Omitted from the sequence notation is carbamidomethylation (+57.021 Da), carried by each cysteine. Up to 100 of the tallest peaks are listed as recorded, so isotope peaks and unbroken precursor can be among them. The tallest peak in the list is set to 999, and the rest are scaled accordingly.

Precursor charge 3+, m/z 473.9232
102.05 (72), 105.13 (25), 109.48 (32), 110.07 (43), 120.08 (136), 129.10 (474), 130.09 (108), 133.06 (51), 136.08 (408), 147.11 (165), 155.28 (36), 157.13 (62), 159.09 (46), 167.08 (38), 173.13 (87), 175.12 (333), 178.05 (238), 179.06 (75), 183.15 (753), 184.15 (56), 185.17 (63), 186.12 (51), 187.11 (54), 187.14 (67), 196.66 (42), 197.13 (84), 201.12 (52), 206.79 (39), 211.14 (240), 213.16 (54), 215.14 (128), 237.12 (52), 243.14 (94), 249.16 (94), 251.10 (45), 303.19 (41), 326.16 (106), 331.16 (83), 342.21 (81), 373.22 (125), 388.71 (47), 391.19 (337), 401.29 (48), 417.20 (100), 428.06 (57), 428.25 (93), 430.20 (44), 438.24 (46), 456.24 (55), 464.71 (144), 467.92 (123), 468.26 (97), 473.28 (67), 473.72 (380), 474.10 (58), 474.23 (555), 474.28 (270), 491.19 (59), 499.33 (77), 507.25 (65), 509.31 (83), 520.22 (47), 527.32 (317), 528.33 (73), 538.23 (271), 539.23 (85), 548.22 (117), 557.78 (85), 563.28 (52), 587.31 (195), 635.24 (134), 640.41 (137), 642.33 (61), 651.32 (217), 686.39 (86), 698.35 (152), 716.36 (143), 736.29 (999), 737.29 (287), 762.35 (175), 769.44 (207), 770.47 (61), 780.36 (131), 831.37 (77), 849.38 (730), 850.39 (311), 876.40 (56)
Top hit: GKIEVIEIM[+15.9949]TDR - 99%
Monoisotopic mass: 1418.7439 Da | Neutral mass: 1418.748 Da | Specificity: one end was not made by the enzyme
Peaks accounted for:
- 474.23: y4-64
- 391.19: y3
- 175.12: y1
- 527.32: b5
- 538.23: y4
- 651.32: y5
- 769.44: b7
- 587.31: y5-64
- 762.35: y6-18
- 716.36: y6-64
- 640.41: b6
- 780.36: y6
- 467.92: precursor-18^3
- 326.16: y5^2
- 468.26: precursor-18^3 M+1
- 428.25: b4
- 539.23: y4 M+1
- 509.31: b5-18
- 342.21: IEV internal
- 499.33: a5
- 528.33: b5 M+1
- 102.05: E immonium
- 186.12: b2
- 520.22: y4-18

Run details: The biological source of the sample is Homo sapiens. Cleaved with trypsin. The peptide ions were fragmented by HCD; the mass spectrometer was Q Exactive Plus.